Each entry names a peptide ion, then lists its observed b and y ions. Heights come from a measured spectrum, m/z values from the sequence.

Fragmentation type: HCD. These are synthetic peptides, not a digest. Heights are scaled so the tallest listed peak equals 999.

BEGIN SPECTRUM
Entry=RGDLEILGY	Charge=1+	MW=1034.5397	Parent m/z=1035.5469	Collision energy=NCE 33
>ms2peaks
[214.130 90] <b2>
[329.157 999] <b3>
[442.241 100] <b4>
[571.283 559] <b5>
[684.367 100] <b6>
[797.452 180] <b7>
[854.473 160] <b8>
END SPECTRUM

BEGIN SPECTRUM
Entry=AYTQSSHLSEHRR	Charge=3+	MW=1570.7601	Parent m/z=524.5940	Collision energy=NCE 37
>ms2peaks
[175.119 220] <y1>
[234.643 80] <y3^2>
[235.108 120] <b2>
[399.222 20] <y6^2>
[467.752 90] <y7^2>
[468.279 50] <y3>
[511.268 130] <y8^2>
[554.784 450] <y9^2>
[618.813 300] <y10^2>
[669.337 999] <y11^2>
[684.354 40] <y5>
[750.869 100] <y12^2>
[797.438 10] <y6>
END SPECTRUM

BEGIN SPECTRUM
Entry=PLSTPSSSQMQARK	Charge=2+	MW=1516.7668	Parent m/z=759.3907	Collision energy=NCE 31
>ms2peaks
[147.113 16] <y1>
[211.144 281] <b2>
[298.176 172] <b3>
[374.251 47] <y3>
[399.224 140] <b4>
[502.310 16] <y4>
[560.282 281] <y10^2>
[610.806 125] <y11^2>
[633.350 31] <y5>
[654.322 172] <y12^2>
[686.338 31] <b13^2>
[710.864 94] <y13^2>
[761.409 31] <y6>
[848.441 62] <y7>
[935.473 62] <y8>
[1022.505 62] <y9>
[1119.557 999] <y10>
[1220.605 125] <y11>
[1307.637 343] <y12>
[1420.721 47] <y13>
END SPECTRUM

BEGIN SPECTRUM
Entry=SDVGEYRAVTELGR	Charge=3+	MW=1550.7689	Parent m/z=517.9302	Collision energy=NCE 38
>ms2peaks
[175.119 110] <y1>
[203.066 240] <b2>
[232.140 40] <y2>
[302.135 20] <b3>
[345.224 170] <y3>
[451.264 40] <y8^2>
[474.267 50] <y4>
[532.796 450] <y9^2>
[575.315 140] <y5>
[597.317 90] <y10^2>
[625.828 999] <y11^2>
[675.362 659] <y12^2>
[732.876 100] <y13^2>
[1193.627 10] <y10>
END SPECTRUM

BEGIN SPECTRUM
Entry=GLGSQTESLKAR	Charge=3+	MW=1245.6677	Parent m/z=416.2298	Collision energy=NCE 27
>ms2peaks
[171.113 120] <b2>
[175.119 20] <y1>
[228.134 20] <b3>
[246.156 30] <y2>
[287.687 10] <y5^2>
[374.251 50] <y3>
[402.732 60] <y7^2>
[466.762 70] <y8^2>
[487.335 30] <y4>
[501.267 20] <b10^2>
[510.278 110] <y9^2>
[538.788 999] <y10^2>
[574.367 120] <y5>
[703.410 100] <y6>
[804.457 170] <y7>
[932.516 10] <y8>
END SPECTRUM

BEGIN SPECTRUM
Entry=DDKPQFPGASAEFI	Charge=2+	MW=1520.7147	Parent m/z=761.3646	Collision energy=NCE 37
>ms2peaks
[132.102 320] <y1>
[231.061 40] <b2>
[279.170 999] <y2>
[359.156 120] <b3>
[414.698 10] <b7^2>
[443.209 70] <b8^2>
[478.727 40] <b9^2>
[522.243 60] <b10^2>
[584.267 190] <b5>
[622.283 10] <b12^2>
[731.336 629] <b6>
[791.393 150] <y8>
[828.389 30] <b7>
[885.410 180] <b8>
[938.462 40] <y9>
[956.447 150] <b9>
[1043.479 100] <b10>
[1114.516 110] <b11>
[1243.559 170] <b12>
END SPECTRUM

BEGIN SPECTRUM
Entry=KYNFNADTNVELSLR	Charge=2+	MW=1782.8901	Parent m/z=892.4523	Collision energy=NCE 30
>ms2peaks
[175.119 360] <y1>
[288.203 80] <y2>
[292.166 300] <b2>
[375.235 370] <y3>
[406.208 260] <b3>
[488.319 440] <y4>
[553.277 230] <b4>
[584.275 30] <b10^2>
[617.362 350] <y5>
[648.796 20] <b11^2>
[667.320 130] <b5>
[689.852 30] <y12^2>
[716.430 160] <y6>
[738.357 230] <b6>
[746.873 30] <y13^2>
[828.405 170] <y14^2>
[830.473 290] <y7>
[853.384 330] <b7>
[931.521 999] <y8>
[1046.548 789] <y9>
[1068.474 30] <b9>
[1117.585 859] <y10>
[1167.543 60] <b10>
[1231.628 869] <y11>
[1296.585 80] <b11>
[1378.696 370] <y12>
[1409.670 40] <b12>
[1492.739 270] <y13>
[1655.802 30] <y14>
END SPECTRUM